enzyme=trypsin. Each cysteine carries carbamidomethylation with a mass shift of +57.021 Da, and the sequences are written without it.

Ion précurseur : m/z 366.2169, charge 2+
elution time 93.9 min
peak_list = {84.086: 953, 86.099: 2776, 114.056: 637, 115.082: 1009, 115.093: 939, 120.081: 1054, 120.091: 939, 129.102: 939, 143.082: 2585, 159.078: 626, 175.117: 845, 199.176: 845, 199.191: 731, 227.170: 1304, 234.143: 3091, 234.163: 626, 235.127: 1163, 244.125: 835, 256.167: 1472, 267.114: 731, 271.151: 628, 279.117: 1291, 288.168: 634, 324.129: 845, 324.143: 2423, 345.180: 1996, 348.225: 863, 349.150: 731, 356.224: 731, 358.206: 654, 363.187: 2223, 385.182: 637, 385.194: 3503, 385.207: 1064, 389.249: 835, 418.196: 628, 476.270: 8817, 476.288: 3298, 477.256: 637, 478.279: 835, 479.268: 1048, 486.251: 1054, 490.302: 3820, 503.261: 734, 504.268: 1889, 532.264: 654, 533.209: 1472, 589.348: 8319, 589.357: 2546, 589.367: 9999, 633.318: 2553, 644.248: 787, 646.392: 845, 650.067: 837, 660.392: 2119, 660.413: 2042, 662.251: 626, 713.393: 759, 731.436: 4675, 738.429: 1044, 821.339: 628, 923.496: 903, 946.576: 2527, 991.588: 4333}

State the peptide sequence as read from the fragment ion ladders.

Precursor: m/z 366.2169; charge: 2+; neutral mass: 730.419 Da.

In the y series, reading runs from the C-terminus and begins at water plus a proton (19.018):
y2 234.143: +215.125 = a gap (could be K + S, in either order)
y3 363.187: +129.044 = E
y4 476.270: +113.083 = L/I
y5 589.357: +113.087 = L/I
y6 660.392: +71.035 = A
Last y ion to whole peptide (MH+): 71.03 = A

b series | from N-terminus | start H+ (1.007):
b2 143.082: +142.075 = a mass that would fit A + A
b3 256.167: +113.085 = L/I

What the steps support is AALLE[215.125 Da]; they leave the rest open. Leu and Ile weigh the same, so both are written L.

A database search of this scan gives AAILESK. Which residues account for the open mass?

SK weighs 215.127, for the gap of 215.125.
Whole peptide: calculated 730.423 Da, measured 730.419.

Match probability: 0.98
Peak identities: 129.102 -> y1-H2O; 143.082 -> b2; 234.143 -> y2; 256.167 -> b3; 345.180 -> y3-H2O; 363.187 -> y3; 476.270 -> y4; 589.357 -> y5; 660.392 -> y6